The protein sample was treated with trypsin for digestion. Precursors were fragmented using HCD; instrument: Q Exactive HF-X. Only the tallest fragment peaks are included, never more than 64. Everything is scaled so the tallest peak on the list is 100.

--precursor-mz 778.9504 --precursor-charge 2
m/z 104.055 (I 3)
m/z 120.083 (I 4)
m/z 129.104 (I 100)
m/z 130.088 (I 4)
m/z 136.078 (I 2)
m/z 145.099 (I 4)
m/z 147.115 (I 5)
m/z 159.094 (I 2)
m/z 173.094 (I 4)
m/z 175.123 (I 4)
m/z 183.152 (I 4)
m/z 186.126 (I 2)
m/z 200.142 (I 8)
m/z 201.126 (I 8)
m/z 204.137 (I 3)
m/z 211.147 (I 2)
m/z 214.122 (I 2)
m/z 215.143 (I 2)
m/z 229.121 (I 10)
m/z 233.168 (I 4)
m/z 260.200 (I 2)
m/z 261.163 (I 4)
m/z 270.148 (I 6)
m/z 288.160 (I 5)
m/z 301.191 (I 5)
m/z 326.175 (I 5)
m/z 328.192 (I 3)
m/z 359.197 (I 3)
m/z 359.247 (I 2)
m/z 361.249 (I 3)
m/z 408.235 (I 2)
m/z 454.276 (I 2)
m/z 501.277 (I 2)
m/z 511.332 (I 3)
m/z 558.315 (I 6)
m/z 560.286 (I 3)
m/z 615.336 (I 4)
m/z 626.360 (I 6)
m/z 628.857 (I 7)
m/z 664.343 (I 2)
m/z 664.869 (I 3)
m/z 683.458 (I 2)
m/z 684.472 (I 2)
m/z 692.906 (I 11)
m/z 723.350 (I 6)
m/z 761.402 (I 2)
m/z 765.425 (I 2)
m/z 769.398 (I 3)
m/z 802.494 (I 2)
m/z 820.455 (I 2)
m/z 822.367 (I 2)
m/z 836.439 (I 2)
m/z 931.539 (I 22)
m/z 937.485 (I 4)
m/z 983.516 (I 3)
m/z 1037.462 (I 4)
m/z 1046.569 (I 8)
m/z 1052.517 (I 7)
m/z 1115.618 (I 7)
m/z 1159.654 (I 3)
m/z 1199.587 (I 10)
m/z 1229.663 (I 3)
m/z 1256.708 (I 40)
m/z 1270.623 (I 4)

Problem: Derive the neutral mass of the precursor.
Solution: 1555.886 Da, which is the difference m/z − 1.00728 multiplied by 2.

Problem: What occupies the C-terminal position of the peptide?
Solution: Lysine, symbol K.

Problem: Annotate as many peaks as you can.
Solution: y1 +K = 147.115, y2 +L = 260.200, y3 +T = 361.249, y8 = 931.539, y9 +D = 1046.569, y10 +I = 1159.654, y11 +P = 1256.708, y11++ = 628.857, y12++ +K = 692.906, b2 +TA = 173.094, b3 +K = 301.191, b5 +PI = 511.332, b6 +D = 626.360, y1-H2O = 129.104, y1-NH3 = 130.088, a2 = 145.099, internal-PID = 326.175, imm M = 104.055

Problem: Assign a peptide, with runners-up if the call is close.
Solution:
* TAKPIDPTQLMTLK (high)
Likely also present: SSLAFDTLYAEGQR/2 at m/z 779.39, with b3 = 288.160, b4 = 359.197, y5 = 560.286, y6 = 723.350, y7 = 836.439, y8 = 937.485, y9 = 1052.517, y10 = 1199.587, y11 = 1270.623